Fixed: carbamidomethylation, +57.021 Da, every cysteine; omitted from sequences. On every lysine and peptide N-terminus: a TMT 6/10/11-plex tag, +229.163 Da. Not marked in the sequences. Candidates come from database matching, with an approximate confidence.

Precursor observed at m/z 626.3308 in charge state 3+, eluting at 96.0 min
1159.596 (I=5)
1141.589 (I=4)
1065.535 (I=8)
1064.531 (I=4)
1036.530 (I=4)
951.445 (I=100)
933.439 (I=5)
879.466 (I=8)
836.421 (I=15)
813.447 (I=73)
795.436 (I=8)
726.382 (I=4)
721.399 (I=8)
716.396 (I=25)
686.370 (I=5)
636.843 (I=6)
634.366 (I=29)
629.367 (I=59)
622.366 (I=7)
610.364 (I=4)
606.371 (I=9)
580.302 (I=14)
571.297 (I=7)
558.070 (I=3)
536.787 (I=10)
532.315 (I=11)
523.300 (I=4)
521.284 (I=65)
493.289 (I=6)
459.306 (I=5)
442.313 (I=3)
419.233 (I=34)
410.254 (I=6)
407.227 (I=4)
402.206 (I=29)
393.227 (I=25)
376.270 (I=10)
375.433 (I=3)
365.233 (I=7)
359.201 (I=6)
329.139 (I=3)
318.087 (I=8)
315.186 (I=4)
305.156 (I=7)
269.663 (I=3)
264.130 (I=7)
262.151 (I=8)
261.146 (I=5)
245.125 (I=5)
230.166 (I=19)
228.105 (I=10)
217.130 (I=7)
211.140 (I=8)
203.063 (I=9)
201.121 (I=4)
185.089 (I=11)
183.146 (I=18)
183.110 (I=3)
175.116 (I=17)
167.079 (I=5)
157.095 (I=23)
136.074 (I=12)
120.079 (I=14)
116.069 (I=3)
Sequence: YQLSDDLPSPLPFR - confident
Modified residues: only the fixed ones | Intensity explained: 81% | Species: Mus musculus
Ions assigned: 120.08: imm. F, 136.07: imm. Y, 157.10: internal PS-CO, 167.08: internal PS-H2O, 175.12: y1, 183.11: internal LS-H2O, 183.15: internal LP-CO, 185.09: internal PS, 201.12: internal LS, 203.06: internal SD, 211.14: internal LP, 217.13: internal PF-CO, 230.17: cleaved tag, 245.13: internal PF, 305.16: y2-NH3, 315.19: y5++, 318.09: internal SDD, 365.23: a1, 393.23: b1, 402.21: y3-NH3, 407.23: y7++, 419.23: y3, 493.29: a2, 521.28: b2, 532.32: y4, 606.37: a3, 629.37: y5, 634.37: b3, 716.40: y6, 721.40: b4, 795.44: y7-H2O, 813.45: y7, 836.42: b5, 933.44: b6-H2O, 951.45: b6, 1036.53: a7, 1064.53: b7

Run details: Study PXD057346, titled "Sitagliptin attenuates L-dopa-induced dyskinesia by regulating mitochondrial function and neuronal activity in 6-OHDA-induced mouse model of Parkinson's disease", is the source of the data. The sample was obtained from Mus musculus. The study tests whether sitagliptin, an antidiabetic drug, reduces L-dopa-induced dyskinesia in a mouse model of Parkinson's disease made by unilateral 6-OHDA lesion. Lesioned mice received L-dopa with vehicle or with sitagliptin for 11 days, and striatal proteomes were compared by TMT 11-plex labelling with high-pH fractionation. The sample: run type: fraction series; material: striatum; mixed conditions: vehicle + L-dopa and sitagliptin + L-dopa; fraction: fraction 05. The proteins underwent trypsin digestion. Instrument = Orbitrap Exploris 240; fragmentation = HCD.